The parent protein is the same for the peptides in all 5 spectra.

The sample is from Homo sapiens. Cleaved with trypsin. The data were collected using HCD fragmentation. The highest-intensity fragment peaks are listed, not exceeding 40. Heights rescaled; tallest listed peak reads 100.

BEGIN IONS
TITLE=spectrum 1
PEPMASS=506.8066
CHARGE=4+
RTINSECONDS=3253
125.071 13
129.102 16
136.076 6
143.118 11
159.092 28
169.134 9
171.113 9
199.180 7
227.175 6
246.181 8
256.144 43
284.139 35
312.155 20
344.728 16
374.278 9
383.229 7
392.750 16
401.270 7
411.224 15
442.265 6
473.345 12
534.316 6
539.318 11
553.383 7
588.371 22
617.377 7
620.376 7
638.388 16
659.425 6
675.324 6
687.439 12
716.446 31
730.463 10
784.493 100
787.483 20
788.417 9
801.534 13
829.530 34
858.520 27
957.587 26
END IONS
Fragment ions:
246.181 y2
374.278 y3
473.345 y4
588.371 y5
687.439 y6
784.493 y7
392.750 y7^2+
534.316 y9^2+
171.113 b2
553.383 b5
716.446 b6
829.530 b7
957.587 b8
129.102 y1-18
143.118 a2
801.534 a7
256.144 int PW-28
284.139 int PW
312.155 int PVD
411.224 int PVDV
442.265 int VDVK
539.318 int PVDVK
638.388 int PVDVKV
136.076 imm Y
159.092 imm W
Putative peptide: VAIRLYLQPWPVDVKVK
P(correct): 99%

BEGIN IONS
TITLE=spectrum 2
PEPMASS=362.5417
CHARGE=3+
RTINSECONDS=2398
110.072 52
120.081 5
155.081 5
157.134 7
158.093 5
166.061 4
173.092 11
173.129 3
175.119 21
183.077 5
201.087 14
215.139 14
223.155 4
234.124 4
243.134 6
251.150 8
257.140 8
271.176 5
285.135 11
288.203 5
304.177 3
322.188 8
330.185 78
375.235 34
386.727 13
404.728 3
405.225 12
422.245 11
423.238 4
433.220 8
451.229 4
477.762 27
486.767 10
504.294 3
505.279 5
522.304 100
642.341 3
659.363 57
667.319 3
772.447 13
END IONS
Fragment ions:
175.119 y1
288.203 y2
375.235 y3
522.304 y4
659.363 y5
330.185 y5^2+
772.447 y6
386.727 y6^2+
422.245 y7^2+
486.767 y8^2+
243.134 b2
158.093 y1-17
271.176 y2-17
504.294 y4-18
505.279 y4-17
642.341 y5-17
477.762 y8-18^2+
215.139 a2
173.092 int Q(deam)A-28
201.087 int Q(deam)A
223.155 int LH-28
251.150 int LH
257.140 int HF-28
285.135 int HF
322.188 int ALH
451.229 int Q(deam)ALH
110.072 imm H
120.081 imm F
Putative peptide: IQ(deam)ALHFSLR
P(correct): 99%

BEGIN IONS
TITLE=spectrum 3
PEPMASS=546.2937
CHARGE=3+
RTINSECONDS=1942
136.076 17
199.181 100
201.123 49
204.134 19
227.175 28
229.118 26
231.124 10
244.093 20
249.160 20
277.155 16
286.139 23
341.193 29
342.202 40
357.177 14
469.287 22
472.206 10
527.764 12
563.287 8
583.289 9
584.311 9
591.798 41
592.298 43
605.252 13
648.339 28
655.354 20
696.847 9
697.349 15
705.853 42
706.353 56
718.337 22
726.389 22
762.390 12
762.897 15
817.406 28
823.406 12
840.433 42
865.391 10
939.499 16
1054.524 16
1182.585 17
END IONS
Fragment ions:
204.134 y2
341.193 y3
469.287 y4
584.311 y5
655.354 y6
726.389 y7
840.433 y8
939.499 y9
1054.524 y10
527.764 y10^2+
563.287 y11^2+
1182.585 y12
591.798 y12^2+
648.339 y13^2+
705.853 y14^2+
762.390 y15^2+
227.175 b2
342.202 b3
823.406 y8-17
583.289 y12-17^2+
696.847 y14-18^2+
199.181 a2
201.123 int LD-28
229.118 int LD
244.093 int GAD
286.139 int DLG
357.177 int DLGA
592.298 y12^2+ M+1
697.349 y14-18^2+ M+1
706.353 y14^2+ M+1
762.897 y15^2+ M+1
Putative peptide: LLDLGADVNAADKHGK
P(correct): 99%

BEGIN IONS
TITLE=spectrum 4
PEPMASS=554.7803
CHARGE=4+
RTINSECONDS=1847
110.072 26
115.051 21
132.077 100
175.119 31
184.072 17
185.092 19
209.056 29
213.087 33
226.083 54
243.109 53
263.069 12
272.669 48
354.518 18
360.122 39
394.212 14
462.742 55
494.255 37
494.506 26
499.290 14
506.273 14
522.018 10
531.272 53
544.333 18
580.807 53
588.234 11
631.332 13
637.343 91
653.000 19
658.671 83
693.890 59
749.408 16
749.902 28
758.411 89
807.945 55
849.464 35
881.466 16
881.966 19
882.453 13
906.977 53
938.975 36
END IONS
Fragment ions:
175.119 y1
544.333 y4
272.669 y4^2+
394.212 y7^2+
462.742 y8^2+
531.272 y9^2+
354.518 y9^3+
580.807 y10^2+
637.343 y11^2+
693.890 y12^2+
758.411 y13^2+
807.945 y14^2+
881.466 y15^2+
938.975 y16^2+
658.671 y17^3+
494.255 y17^4+
243.109 b2
749.408 y13-18^2+
749.902 y13-17^2+
849.464 y15-64^2+
906.977 y16-64^2+
226.083 b2-17
185.092 int PD-28
213.087 int PD
263.069 int DM(ox)
360.122 int PDM(ox)
588.234 int PDM(ox)VE
110.072 imm H
494.506 y17^4+ M+1
881.966 y15^2+ M+1
Putative peptide: NQPDM(ox)VELLVHHGADVNRR
P(correct): 99%

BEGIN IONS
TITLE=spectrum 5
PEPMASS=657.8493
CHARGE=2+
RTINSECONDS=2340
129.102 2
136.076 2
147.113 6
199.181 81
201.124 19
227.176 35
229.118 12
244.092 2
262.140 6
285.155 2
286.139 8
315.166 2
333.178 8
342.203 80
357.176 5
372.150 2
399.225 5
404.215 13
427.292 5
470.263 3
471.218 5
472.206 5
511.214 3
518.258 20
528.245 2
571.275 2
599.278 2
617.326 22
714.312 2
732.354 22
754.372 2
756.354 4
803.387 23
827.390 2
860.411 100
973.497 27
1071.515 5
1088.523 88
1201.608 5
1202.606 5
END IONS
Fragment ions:
147.113 y1
262.140 y2
333.178 y3
404.215 y4
518.258 y5
617.326 y6
732.354 y7
803.387 y8
860.411 y9
973.497 y10
1088.523 y11
1201.608 y12
227.176 b2
342.203 b3
129.102 y1-18
315.166 y3-18
199.181 a2
201.124 int LD-28
229.118 int LD
244.092 int GAD
285.155 int VNA
286.139 int DLG
357.176 int DLGA
372.150 int NAAD
399.225 int LDLG
1202.606 y12 M+1
Putative peptide: LLDLGADVNAADK
P(correct): 99%

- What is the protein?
  Ankyrin repeat and SOCS box protein 6 (ASB6, Q9NWX5).

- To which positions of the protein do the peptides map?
  NQPDMVELLVHHGADVNRR (114-132), LLDLGADVNAADK (157-169), LLDLGADVNAADKHGK (157-172), IQALHFSLR (358-366), VAIRLYLQPWPVDVKVK (381-397).

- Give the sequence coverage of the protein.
  Sequence coverage: 61/421 residues, 14%.